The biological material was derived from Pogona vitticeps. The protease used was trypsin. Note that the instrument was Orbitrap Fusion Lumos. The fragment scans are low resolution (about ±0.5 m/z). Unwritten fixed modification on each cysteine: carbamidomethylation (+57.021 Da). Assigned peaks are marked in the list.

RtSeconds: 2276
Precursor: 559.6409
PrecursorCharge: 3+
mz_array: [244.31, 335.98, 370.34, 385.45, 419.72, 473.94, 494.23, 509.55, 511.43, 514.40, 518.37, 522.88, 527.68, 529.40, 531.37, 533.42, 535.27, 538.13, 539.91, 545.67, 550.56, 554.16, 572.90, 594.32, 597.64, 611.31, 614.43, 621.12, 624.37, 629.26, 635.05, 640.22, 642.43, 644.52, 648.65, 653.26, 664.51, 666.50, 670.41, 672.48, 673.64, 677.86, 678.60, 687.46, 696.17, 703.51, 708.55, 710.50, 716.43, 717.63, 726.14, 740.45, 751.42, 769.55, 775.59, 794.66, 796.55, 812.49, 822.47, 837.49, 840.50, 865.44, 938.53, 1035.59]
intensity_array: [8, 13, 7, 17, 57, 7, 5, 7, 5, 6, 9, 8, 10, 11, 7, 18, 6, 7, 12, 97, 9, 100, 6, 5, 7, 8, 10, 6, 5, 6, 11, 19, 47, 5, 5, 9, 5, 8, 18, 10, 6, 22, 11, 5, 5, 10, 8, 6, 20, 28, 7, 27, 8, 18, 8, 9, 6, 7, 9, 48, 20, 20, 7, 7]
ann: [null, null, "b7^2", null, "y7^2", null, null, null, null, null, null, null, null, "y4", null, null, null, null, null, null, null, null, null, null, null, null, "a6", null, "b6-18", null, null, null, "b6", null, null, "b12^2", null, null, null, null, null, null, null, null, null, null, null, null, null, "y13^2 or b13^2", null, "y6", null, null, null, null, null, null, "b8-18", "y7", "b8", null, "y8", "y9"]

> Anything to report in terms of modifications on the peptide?
No modifications to list.

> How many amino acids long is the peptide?
15 residues long.

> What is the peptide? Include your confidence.
SRTPSLPTPPNREPK - almost certain